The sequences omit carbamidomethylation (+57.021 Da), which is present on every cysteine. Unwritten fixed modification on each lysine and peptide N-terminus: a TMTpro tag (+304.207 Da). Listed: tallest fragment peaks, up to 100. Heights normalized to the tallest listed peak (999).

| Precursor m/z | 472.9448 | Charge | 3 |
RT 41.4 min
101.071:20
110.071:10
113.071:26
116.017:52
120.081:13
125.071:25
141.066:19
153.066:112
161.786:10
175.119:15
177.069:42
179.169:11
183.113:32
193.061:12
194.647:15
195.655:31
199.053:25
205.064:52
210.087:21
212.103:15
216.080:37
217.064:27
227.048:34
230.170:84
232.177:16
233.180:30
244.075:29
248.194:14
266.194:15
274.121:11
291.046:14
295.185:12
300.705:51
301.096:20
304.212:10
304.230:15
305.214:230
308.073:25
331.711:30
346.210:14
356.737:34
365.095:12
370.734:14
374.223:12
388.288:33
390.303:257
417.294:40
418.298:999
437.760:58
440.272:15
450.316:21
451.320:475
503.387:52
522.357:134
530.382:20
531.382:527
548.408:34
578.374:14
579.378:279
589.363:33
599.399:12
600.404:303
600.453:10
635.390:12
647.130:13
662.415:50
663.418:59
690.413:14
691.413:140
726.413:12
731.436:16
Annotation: [(451.32, "y1 +K"), (522.36, "y2 +A"), (579.38, "y3 +G"), (726.41, "y4 +M(+15.99)"), (418.30, "b1 +I"), (531.38, "b2 +I"), (691.41, "b3 +C"), (662.42, "y4-64"), (390.30, "a1"), (503.39, "a2"), (663.42, "a3"), (177.07, "internal M(+15.99)G-28"), (205.06, "internal M(+15.99)G"), (274.12, "internal IC"), (308.07, "internal CM(+15.99)"), (365.10, "internal CM(+15.99)G"), (305.21, "whole tag")]
Best match: IICM(+15.99)GAK (99%)
Modified residues: oxidation on M4
Chemical formula: C49[13C]14H111N11[15N]4O16S2
Monoisotopic mass: 1415.8126 Da
Mass error: -0.0 ppm
Share of listed intensity explained: 67%
Bond coverage: 6 of 6
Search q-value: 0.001
Source protein: Gamma-glutamylcyclotransferase (GGCT, O75223)
Position in protein: 142-148
Observed mass: 1415.813 Da
Order not shown by the fragments: none

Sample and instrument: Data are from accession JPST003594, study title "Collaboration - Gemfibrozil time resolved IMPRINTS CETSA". The sample was taken from Homo sapiens. The peptides come from proteins digested with trypsin. Fragmentation by HCD; spectra measured on Q Exactive.